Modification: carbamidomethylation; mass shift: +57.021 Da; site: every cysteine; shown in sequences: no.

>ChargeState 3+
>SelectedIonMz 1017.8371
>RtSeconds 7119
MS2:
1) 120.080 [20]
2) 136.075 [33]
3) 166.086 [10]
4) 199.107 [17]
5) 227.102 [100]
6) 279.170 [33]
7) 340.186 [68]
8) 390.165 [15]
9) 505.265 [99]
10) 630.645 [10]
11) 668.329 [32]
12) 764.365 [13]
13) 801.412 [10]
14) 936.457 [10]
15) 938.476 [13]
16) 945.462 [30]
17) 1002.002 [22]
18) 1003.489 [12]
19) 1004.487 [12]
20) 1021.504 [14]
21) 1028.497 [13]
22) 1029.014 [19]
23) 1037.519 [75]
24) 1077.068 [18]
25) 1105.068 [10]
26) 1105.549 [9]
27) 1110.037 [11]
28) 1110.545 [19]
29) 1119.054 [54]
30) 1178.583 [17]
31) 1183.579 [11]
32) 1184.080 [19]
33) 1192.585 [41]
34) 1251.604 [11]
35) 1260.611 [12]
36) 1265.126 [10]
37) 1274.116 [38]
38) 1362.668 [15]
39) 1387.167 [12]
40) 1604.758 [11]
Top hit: EGIHAQQKEPMIGVNQELAYFYPELF (0.90)
PTMs: none | Calculated monoisotopic mass: 3050.4848 Da | Bond coverage: 11 of 25 | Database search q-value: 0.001 | Termini: one end was not made by the enzyme
Fragment matches:
227.102	int(EP)
505.265	y4
1037.519	b19 2+
340.186	int(PEL)
1119.054	b20 2+
1192.585	b21 2+
1274.116	b22 2+
136.075	imm Y
279.170	y2
668.329	y5
945.462	b17 2+
1002.002	b18 2+
120.080	imm F
1029.014	b19-NH3 2+
1110.545	b20-NH3 2+
1184.080	b21-NH3 2+
199.107	int(EP-CO)
390.165	int(YPE)
1362.668	b12
1021.504	b9
764.365	b7
1004.487	b9-NH3
1387.167	b24 2+
1003.489	b9-H2O
1183.579	b21-H2O 2+
1110.037	b20-H2O 2+
166.086	y1
1265.126	b22-H2O 2+
936.457	b17-H2O 2+

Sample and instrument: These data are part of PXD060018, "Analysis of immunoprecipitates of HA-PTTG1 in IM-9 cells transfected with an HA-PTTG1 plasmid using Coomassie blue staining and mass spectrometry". The sample was taken from Homo sapiens. Experimental condition: strain: IM-9; material: cells; genotype: overexpression of HA-PTTG1; treatment: anti-HA immunoprecipitation (bait HA-PTTG1); extract: anti-HA agarose immunoprecipitate, SDS-PAGE gel bands. The protease here was trypsin. These are HCD spectra acquired on LTQ Orbitrap.